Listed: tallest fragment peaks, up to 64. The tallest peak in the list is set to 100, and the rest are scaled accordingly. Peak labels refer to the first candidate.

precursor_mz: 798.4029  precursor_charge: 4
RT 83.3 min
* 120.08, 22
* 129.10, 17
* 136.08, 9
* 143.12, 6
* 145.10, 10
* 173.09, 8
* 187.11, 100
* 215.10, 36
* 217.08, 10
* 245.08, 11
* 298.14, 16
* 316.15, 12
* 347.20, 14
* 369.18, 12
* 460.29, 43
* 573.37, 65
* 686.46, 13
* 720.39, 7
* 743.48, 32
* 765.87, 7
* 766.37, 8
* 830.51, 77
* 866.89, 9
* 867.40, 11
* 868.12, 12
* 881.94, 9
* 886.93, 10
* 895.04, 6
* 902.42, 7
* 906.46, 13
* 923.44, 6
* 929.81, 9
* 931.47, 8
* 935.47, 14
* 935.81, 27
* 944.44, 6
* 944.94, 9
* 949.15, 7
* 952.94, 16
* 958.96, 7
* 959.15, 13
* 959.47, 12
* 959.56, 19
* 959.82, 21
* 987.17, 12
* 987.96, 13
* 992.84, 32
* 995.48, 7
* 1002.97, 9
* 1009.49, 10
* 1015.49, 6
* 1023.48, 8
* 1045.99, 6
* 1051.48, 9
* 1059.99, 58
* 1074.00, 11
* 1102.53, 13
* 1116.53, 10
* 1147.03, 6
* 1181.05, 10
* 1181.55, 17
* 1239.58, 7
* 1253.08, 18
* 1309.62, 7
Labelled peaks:
347.20: y_3
460.29: y_4
573.37: y_5
686.46: y_6
743.48: y_7
830.51: y_8
959.56: y_9
868.12: y_24+++
906.46: y_25+++
935.47: y_26+++
959.15: y_27+++
992.84: y_28+++
215.10: b_2
316.15: b_3
1002.97: b_19++
1059.99: b_20++
1116.53: b_21++
1181.05: b_22++
1253.08: b_24++
1309.62: b_25++
298.14: b_3-H2O
369.18: b_4-H2O
187.11: a_2
145.10: internal TA-CO
173.09: internal TA
217.08: internal ES
120.08: imm. F
935.81: y_26+++ isotope
1181.55: b_22++ isotope
Candidate: DVTASN[+0.9840]GC[+57.0215]QFRVRPSSPSGNLESGIILTRA [leaning]
Observed mass: 3189.582 Da

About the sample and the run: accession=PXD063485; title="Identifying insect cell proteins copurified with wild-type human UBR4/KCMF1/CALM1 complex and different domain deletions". Sample: Trichoplusia ni. Sample details: strain: High Five cells; material: purified recombinant human UBR4/KCMF1/CALM1 complex with copurified insect proteins; extract: HisTrap affinity and size-exclusion purification. Peptides were generated by digestion with Asp-N. Spectra from Orbitrap Exploris 480, fragmentation method HCD.